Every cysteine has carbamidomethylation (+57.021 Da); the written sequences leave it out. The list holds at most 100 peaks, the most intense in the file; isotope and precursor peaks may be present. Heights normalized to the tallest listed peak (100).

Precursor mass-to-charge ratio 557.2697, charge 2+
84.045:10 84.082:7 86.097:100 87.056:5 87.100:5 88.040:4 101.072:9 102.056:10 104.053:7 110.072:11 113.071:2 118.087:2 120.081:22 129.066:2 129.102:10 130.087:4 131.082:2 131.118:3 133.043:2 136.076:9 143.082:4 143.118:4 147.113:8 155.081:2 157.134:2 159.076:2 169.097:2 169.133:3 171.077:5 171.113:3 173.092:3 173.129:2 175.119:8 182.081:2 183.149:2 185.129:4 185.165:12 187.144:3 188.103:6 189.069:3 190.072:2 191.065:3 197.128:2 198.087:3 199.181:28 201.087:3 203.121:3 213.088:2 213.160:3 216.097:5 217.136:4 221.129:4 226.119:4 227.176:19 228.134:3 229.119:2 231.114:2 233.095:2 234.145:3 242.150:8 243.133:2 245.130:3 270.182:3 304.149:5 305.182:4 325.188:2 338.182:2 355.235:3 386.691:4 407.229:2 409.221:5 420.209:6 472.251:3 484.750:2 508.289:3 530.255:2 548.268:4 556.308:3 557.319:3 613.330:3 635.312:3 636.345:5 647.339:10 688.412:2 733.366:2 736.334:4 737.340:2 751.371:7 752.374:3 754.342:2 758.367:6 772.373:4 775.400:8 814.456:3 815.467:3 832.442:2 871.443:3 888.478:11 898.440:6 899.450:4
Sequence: NTFDQVAYR [0.95]
Modifications: none; Chemical formula: C49H72N14O16; Calculated monoisotopic mass: 1112.5251 Da; Mass error: -0.2 ppm; Share of listed intensity explained: 22%; Cleavages seen: 7 of 8; Observed mass: 1112.525 Da; Specificity: one end was not made by the enzyme; Order taken from the database: N1-T2
Ions assigned: 84.045 -> Imm-Q-NH3, 87.056 -> a1, 88.040 -> Imm-D, 101.072 -> Imm-Q, 120.081 -> Imm-F, 136.076 -> Imm-Y, 175.119 -> y1, 188.103 -> a2, 198.087 -> b2-H2O, 216.097 -> b2, 338.182 -> y2, 409.221 -> y3, 508.289 -> y4, 548.268 -> precursor-H2O++, 636.345 -> y5, 733.366 -> y6-H2O, 751.371 -> y6, 752.374 -> y6 13C, 898.440 -> y7, 899.450 -> y7 13C

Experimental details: The digestion used trypsin. The method of fragmentation was HCD.